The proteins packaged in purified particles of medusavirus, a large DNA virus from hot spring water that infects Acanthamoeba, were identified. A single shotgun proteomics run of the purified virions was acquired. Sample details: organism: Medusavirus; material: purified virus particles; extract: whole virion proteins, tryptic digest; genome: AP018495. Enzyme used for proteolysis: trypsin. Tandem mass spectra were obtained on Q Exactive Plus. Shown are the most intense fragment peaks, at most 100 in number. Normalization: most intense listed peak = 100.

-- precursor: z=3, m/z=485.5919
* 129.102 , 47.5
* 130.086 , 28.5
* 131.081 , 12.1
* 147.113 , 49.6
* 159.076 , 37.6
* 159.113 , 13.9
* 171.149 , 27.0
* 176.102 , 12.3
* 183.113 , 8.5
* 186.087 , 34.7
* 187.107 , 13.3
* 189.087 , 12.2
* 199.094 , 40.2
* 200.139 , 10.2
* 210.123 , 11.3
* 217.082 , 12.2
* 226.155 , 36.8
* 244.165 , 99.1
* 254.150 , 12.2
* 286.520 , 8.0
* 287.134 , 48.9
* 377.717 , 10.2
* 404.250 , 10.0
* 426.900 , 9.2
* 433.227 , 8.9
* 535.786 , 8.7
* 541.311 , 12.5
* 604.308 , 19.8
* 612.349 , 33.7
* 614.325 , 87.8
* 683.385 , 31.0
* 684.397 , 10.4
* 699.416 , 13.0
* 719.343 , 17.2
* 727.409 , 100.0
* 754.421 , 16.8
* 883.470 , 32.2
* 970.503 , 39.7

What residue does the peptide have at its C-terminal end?
Lysine [K].

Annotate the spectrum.
  147.11 y1
  287.13 b3
  129.10 y1-H2O
  970.50 y10
  159.08 b2
  612.35 y6
  883.47 y9
  683.39 y7
  130.09 y1-NH3
  754.42 y8
  541.31 y5
  131.08 a2
  377.72 y8 2+
  404.25 y4
  433.23 y9-H2O 2+

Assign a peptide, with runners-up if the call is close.
TGQVVSEAAAHTGVK - confident, 99%

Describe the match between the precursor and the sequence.
Taking 485.5914 as the calculated m/z, the error equals +0.9 ppm.

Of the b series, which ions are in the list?
b2 and b3.

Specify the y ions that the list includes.
y1, y4, y5, y6, y7, y8, y9 and y10.

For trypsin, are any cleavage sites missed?
Zero.